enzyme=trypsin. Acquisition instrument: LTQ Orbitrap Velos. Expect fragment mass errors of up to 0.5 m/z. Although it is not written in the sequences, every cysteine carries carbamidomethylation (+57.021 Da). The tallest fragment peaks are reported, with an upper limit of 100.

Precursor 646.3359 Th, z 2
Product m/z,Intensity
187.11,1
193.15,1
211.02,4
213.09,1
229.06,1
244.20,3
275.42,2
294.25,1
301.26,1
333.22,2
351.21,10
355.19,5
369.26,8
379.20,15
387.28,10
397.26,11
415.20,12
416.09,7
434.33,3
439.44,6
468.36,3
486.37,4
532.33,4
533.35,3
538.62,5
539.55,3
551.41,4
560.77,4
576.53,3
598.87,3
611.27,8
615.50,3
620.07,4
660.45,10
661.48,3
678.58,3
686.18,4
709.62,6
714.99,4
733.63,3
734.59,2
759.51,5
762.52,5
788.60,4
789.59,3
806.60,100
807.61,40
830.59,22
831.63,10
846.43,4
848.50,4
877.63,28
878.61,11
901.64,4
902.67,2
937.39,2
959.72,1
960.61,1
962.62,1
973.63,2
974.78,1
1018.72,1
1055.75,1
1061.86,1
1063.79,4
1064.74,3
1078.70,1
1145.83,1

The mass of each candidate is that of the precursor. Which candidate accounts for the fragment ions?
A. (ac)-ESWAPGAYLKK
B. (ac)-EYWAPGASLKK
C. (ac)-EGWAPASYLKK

Option C. Matched ions (b and y): 4 for A, 4 for B and 14 for C.

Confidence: 0.85
Interpreted peaks:
211.02 → b(2)-H2O
387.28 → a(3)
397.26 → b(3)-H2O
415.20 → b(3)
439.44 → y(8)++
468.36 → b(4)-H2O
486.37 → b(4)
551.41 → y(4)
709.62 → y(6)
788.60 → y(7)-H2O
806.60 → y(7)
807.61 → y(7) 13C
877.63 → y(8)
878.61 → y(8) 13C
1063.79 → y(9)
1064.74 → y(9) 13C